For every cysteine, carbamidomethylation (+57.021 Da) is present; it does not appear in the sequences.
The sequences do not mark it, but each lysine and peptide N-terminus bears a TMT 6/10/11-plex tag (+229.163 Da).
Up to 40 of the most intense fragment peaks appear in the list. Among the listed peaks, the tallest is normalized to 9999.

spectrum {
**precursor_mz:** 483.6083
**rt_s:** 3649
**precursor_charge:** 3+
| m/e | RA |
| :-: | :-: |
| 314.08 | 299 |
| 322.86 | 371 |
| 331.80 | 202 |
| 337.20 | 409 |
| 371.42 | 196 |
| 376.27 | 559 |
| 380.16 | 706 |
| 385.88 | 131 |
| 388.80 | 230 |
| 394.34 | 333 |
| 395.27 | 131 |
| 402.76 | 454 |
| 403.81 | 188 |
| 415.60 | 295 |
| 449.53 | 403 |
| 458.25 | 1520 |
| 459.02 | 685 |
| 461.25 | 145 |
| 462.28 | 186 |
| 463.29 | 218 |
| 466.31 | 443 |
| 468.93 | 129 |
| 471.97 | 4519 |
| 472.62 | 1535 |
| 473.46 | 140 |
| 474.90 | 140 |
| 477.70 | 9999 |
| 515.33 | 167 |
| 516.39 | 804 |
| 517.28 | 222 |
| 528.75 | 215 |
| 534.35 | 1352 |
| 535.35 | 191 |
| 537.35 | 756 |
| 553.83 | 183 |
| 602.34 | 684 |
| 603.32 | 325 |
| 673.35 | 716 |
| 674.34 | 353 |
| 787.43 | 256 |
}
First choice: ADSVANQGTK
Estimated confidence: 99%
Explained intensity: 61%
Backbone bonds with an ion: 5 of 9
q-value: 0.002
Precursor neutral mass: 1447.803 Da
Residues the ladder does not order: A1-V4, G8-T9
Assignments:
331.80,y4^2
337.20,b5^2
376.27,y1
388.80,y5^2
394.34,b6^2
458.25,b7^2
477.70,precursor-H2O^3
516.39,y3-H2O
534.35,y3
535.35,y3 M+1
537.35,b9^2
602.34,b4
603.32,b4 M+1
673.35,b5
674.34,b5 M+1
787.43,b6

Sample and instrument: This sample is of Homo sapiens origin. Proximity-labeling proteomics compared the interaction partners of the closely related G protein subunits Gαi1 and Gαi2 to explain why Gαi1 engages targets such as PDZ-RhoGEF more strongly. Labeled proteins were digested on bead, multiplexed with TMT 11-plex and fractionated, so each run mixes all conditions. On-bead tryptic digestion of proximity-labeled proteins, TMT 11-plex labeling, high-pH reversed-phase fractionation into eight fractions; nanoLC C18 50 cm, Orbitrap Fusion with multinotch SPS-MS3 quantitation. Proteolysis: trypsin. Fragment spectra were generated by CID and measured on Orbitrap Fusion. Expect fragment mass errors of up to 0.5 m/z.